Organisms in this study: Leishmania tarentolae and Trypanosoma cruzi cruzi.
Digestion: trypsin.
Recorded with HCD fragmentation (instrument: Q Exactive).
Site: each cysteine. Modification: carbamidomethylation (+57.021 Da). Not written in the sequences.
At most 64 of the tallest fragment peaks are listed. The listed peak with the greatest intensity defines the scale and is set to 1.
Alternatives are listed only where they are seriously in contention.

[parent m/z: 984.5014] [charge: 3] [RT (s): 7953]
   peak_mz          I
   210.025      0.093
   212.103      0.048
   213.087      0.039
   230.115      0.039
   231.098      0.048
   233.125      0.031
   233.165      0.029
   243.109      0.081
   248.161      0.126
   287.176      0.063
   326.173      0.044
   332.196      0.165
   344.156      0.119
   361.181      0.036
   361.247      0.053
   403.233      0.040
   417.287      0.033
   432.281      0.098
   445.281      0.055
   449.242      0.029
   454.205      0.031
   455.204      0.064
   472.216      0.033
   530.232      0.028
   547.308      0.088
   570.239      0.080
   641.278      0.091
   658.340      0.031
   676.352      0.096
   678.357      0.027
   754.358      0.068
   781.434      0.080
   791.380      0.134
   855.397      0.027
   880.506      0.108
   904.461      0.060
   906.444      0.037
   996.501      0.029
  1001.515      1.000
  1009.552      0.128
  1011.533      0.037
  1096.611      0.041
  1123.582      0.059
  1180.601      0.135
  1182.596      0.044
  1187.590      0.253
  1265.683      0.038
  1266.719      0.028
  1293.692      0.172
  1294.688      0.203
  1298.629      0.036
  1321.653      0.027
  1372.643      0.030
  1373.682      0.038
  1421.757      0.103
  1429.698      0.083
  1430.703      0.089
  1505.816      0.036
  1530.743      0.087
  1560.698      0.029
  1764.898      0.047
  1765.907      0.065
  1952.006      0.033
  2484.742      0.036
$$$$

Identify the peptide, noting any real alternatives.
IAFIAQHVENGLQTGGQWPLDEDALTK (0.99)

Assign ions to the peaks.
mz,ion
1001.515,y9
1187.590,y10
1294.688,b12 13C
1293.692,b12
332.196,b3
1180.601,b11
791.380,y7
1009.552,b9
248.161,y2
344.156,internal QTGG
880.506,b8
1421.757,b13
432.281,y4
676.352,y6
641.278,internal PLDEDA
1430.703,y13 13C
547.308,y5
1530.743,y14
1429.698,y13
243.109,internal GGQ
570.239,internal PLDED
781.434,b7
1765.907,b17 13C
904.461,y8
1123.582,b10
445.281,b4
361.247,y3
212.103,internal QT-H2O
1764.898,b17
326.173,internal PLD
403.233,internal AFIA
230.115,internal QT
906.444,y17-NH3²⁺
1298.629,y11-NH3
417.287,a4

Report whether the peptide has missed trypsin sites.
No site was missed.

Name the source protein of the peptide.
Uncharacterized protein (LtaPh_1415400, A0A640KCN8, Leishmania tarentolae), residues 318 to 344.

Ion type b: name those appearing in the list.
b3, b4, b7, b8, b9, b10, b11, b12, b13 and b17.